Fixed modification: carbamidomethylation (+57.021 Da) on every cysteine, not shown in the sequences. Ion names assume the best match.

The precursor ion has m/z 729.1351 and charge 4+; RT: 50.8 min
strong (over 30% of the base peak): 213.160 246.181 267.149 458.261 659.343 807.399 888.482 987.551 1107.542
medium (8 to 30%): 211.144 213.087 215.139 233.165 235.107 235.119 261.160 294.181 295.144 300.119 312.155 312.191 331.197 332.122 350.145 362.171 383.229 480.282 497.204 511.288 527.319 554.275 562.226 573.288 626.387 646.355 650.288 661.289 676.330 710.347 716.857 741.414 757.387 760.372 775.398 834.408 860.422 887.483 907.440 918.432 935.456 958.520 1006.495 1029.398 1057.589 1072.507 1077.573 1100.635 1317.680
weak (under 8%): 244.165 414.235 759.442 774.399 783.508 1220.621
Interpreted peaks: y2 +VK 246.181 | y4 +PD 458.261 | y5 +D 573.288 | y6 +H 710.347 | y7 +P 807.399 | y8 +Q 935.456 | y9 +A 1006.495 | y10 +T 1107.542 | y10++ 554.275 | y11 +L 1220.621 | y12 +P 1317.680 | y12++ 659.343 | y13++ +D 716.857 | y14++ +S 760.372 | y16++ +FF 907.440 | b2 +IV 213.160 | b5 +EGK 527.319 | b6 +V 626.387 | b7 +D 741.414 | b8 +F 888.482 | b9 +V 987.551 | b10 +I 1100.635 | y8-NH3 918.432 | internal-PL 211.144 | internal-DP 213.087 | internal-LT 215.139 | internal-IF-CO 233.165 | internal-FS 235.107 | internal-PH 235.119 | internal-IF 261.160 | internal-FF-CO 267.149 | internal-PLT-H2O 294.181 | internal-FF 295.144 | internal-SDP 300.119 | internal-PDV 312.155 | internal-PLT 312.191 | internal-PHD 350.145 | internal-VDF 362.171 | internal-PLTA 383.229 | internal-VEGK 414.235 | internal-FFSD 497.204 | internal-PLTAQ 511.288 | internal-PHDPD 562.226 | internal-PHDPDV 661.289
Assignment: IVEGKVDFVIFFSDPLTAQPHDPDVK, 99%
Modifications: none
Chemical formula: C136H205N31O40
Matched intensity: 82%
Precursor neutral mass: 2912.511 Da
Order not shown by the fragments: I1-V2, E3-K5, P23-D24, V25-K26

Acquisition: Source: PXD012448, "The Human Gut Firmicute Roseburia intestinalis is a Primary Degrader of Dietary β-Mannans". Species: Roseburia intestinalis L1-82. Recorded for this sample: strain: L1-82; genome: PRJNA30005; medium: YCFA with 0.5% glucose; time: mid-exponential phase. The peptides come from proteins digested with trypsin. Instrument: Q Exactive (fragmentation by HCD).